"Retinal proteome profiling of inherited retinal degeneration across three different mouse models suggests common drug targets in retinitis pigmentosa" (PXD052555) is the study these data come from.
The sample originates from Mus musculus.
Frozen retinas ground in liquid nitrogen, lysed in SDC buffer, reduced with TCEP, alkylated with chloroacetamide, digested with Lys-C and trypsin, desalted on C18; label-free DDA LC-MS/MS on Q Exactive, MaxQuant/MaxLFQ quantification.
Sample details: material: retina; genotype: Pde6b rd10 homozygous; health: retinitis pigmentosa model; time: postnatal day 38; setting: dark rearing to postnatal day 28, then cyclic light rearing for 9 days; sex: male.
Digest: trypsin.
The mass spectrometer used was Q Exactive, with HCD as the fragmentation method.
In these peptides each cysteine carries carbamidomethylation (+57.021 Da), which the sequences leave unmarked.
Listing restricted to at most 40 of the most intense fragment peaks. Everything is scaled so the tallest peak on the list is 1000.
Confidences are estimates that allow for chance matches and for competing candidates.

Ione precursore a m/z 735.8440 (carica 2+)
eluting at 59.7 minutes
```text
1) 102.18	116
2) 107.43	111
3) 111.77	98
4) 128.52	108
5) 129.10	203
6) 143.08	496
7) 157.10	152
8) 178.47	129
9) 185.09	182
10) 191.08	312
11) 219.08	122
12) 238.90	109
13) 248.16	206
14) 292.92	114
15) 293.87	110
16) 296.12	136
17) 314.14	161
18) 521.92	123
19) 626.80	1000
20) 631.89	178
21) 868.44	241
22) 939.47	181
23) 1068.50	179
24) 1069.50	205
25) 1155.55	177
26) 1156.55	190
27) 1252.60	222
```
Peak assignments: y2+ (248.16) | y7+ (868.44) | y8+ (939.47) | y9+ (1068.50) | y10+ (1155.55) | y11+ (1252.60) | y11++ (626.80) | b2+ (219.08) | y1-H2O+ (129.10) | a2+ (191.08) | internal PS-CO (157.10) | internal PS (185.09) | internal PSE-H2O (296.12) | internal PSE (314.14) | y9+ 13C (1069.50) | y10+ 13C (1156.55)
Proposed peptide: SMPSEASEQYLTK (prob. 99%)
Modifications: none
Theoretical neutral mass: 1469.6708 Da
Precursor error: +1.8 ppm
Cleavages seen: 6 of 12
Residues whose order the peaks leave open: S1-M2, S7-L11, T12-K13